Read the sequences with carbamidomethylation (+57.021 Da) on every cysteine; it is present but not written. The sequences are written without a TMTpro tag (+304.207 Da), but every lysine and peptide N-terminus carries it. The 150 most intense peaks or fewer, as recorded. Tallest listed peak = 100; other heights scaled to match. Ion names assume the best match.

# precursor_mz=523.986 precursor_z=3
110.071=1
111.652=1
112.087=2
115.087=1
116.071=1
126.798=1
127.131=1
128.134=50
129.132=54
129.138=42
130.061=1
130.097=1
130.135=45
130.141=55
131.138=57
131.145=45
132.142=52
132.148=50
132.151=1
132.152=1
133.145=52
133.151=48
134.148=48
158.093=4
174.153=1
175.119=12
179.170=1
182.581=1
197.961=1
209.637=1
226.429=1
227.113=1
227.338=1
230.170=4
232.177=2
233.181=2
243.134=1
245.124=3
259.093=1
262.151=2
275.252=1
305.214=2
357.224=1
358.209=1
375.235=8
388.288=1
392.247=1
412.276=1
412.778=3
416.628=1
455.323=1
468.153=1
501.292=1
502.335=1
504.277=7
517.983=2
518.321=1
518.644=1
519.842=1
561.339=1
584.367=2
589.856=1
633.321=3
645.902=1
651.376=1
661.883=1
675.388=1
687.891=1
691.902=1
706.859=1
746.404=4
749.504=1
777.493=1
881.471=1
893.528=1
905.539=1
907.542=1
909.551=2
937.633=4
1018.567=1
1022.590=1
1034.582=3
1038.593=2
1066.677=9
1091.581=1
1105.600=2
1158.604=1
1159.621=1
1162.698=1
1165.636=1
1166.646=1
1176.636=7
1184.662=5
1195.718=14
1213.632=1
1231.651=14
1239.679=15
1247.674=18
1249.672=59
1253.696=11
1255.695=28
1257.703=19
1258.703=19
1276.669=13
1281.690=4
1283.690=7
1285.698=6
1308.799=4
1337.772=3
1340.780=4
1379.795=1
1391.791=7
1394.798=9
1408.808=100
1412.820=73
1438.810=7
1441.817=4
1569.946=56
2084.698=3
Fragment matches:
ion	m/z
y1 +R	175.119
y2 +S	262.151
y3 +L	375.235
y4 +E	504.277
y5 +E	633.321
y6 +L	746.404
y7^2+ +K	589.856
b1 +S	392.247
b2^2+ +K	412.778
b3 +L	937.633
b4 +E	1066.677
b5 +E	1195.718
b6 +L	1308.799
y1-NH3	158.093
y2-NH3	245.124
y3-H2O	357.224
y3-NH3	358.209
b6-H2O^2+	645.902
p-H2O^3+	517.983
p	1569.946
imm(R-NH3)	112.087
intact tag	305.214
reporter	127.131
reporter	128.134
reporter	129.132
reporter	129.138
reporter	130.135
reporter	130.141
reporter	131.138
reporter	131.145
reporter	132.142
reporter	132.148
reporter	132.151
reporter	132.152
reporter	133.145
reporter	133.151
reporter	134.148
p-H2O^3+ 13C	518.321
Top hit: SKLEELSR [good]
Mods: only the fixed ones | Theoretical neutral mass: 1568.9383 Da | Share of listed intensity explained: 60% | Measured neutral mass: 1568.936 Da

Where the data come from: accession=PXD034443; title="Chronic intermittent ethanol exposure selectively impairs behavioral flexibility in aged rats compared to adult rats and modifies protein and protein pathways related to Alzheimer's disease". The sample was taken from Rattus norvegicus. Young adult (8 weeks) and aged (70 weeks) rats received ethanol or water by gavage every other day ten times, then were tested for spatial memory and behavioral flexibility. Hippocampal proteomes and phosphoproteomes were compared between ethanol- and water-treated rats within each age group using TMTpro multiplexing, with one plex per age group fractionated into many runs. Experimental condition: material: hippocampus; time: aged (70 weeks old at start); tmt mix: ethanol gavage and water gavage rats; fraction: 6. For digestion, trypsin was used. MS/MS acquired on Q Exactive HF.